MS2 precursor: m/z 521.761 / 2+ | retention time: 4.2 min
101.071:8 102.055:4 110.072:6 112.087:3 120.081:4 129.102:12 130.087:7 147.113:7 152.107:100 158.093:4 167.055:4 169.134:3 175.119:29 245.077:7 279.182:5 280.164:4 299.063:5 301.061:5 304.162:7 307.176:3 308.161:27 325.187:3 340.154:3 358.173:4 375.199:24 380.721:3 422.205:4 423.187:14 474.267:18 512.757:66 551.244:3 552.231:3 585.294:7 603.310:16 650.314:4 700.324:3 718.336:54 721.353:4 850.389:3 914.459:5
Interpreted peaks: 175.119 = y1+, 304.162 = y2+, 375.199 = y3+, 474.267 = y4+, 603.310 = y5+, 718.336 = y6+, 914.459 = y7+, 325.187 = b2+, 158.093 = y1-NH3+, 358.173 = y3-NH3+, 585.294 = y5-H2O+, 700.324 = y6-H2O+, 307.176 = b2-H2O+, 308.161 = b2-NH3+, 422.205 = b3-H2O+, 423.187 = b3-NH3+, 551.244 = b4-H2O+, 552.231 = b4-NH3+, 650.314 = b5-H2O+, 721.353 = b6-H2O+, 850.389 = b7-H2O+, 101.071 = a1+, 512.757 = p-H2O++, 245.077 = int(DE), 102.055 = immonium E, 112.087 = immonium R-NH3
Proposed peptide: QK(cr)DEVAER
ID confidence: 0.99
Runners-up: none found
Theoretical neutral mass: 1041.5091 Da | From protein: Protein YqjC (yqjC, P42616) | Location: 77-84 | Order not shown by the fragments: none

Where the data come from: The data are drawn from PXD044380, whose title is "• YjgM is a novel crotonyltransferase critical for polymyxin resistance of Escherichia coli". organism=Escherichia coli. Recorded for this sample: material: whole-cell protein; genotype: wild type; extract: crotonyl-lysine peptide enrichment. Cleavage enzyme: trypsin. Spectra were recorded on Q Exactive using HCD fragmentation.